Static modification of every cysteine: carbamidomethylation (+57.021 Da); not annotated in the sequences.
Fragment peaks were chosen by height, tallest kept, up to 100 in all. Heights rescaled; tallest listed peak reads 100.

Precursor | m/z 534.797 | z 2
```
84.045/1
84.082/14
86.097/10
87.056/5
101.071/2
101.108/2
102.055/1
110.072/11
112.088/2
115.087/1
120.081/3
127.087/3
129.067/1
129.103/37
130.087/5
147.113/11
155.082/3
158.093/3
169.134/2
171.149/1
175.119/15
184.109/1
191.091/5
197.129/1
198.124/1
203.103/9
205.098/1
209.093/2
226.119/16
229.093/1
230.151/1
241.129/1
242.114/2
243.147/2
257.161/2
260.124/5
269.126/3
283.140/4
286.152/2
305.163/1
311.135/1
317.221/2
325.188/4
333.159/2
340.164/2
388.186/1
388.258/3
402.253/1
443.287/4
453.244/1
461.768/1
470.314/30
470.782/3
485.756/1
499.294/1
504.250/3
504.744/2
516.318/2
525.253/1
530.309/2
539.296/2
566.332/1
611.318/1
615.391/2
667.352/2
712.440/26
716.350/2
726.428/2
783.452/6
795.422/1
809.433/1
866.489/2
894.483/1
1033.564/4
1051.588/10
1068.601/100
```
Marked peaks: precursor = 1068.601, y1 = 175.119, y7 = 783.452, b2-NH3 = 269.126, y1-NH3 = 158.093, Imm-Q = 101.071, Imm-R-NH3 = 112.088, y4 = 530.309, y2-NH3 = 257.161, b2 = 286.152, b6 = 667.352, y6 = 726.428, a8 = 866.489, b5 = 539.296, Imm-E-H2O = 84.045, a1 = 102.055, y8-NH3++ = 461.768, y3 = 402.253, b8 = 894.483, b7 = 795.422
Best candidate: ERGPVQQVR
Estimated confidence: probable
Other contenders: none found
Mods: none
Elemental formula: C44H77N17O14
Backbone bonds with an ion: 6 of 8
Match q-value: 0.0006
From protein: Cytochrome P450 107B1 (SRIMR7_06490, A0ABY3YUS8)
Protein positions: 19-27
Protein's organism: Streptomyces rimosus
Measured neutral mass: 1067.579 Da

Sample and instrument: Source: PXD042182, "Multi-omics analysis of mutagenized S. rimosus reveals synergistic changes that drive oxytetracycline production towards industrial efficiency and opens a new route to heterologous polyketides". organism=Streptomyces rimosus subsp. rimosus. Experimental condition: material: cells. The sample was digested using trypsin. Spectrometer: Q Exactive HF. Note that fragments of known charge are reported as if singly charged.